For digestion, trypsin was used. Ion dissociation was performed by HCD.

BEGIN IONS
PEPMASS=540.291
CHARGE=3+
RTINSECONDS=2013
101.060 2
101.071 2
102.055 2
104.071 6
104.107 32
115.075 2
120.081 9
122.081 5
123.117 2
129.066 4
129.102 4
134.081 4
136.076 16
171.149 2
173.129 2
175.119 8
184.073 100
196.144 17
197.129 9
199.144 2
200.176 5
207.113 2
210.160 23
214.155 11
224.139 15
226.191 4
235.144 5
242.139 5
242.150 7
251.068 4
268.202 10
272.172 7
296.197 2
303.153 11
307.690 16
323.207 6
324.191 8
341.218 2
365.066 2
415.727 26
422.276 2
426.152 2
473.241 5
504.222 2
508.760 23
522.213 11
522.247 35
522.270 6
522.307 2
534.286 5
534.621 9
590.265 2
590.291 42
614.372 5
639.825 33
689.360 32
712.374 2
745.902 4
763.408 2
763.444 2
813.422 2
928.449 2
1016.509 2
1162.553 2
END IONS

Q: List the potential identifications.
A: QLVVYADTDSVRPR (0.99)

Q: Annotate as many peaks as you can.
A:
ion	m/z
y1 +R	175.119
y2 +P	272.172
y5 +SVR	614.372
y5^2	307.690
y7^2 +TD	415.727
y8^2 +D	473.241
y9 +A	1016.509
y9^2	508.760
y10^2 +Y	590.291
y11^2 +V	639.825
y12^2 +V	689.360
y13^2 +L	745.902
b2 +QL	242.150
b3 +V	341.218
y6-NH3	712.374
y7-NH3	813.422
y8-NH3	928.449
y10-NH3	1162.553
b2-H2O	224.139
b3-H2O	323.207
b3-NH3	324.191
b4-H2O	422.276
a1	101.071
a2	214.155
precursor-H2O^3	534.286
int VV-CO	171.149
int VV	199.144
imm Y	136.076

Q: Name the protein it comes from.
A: Vitellogenin-2 (VTG2, P02845, Gallus gallus), residues 1397 to 1410; number of other genes with the same peptide: 1.

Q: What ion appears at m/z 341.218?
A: The peak at m/z 341.218 is assigned to b3, which represents the first 3 residues (QLV), charge 1+.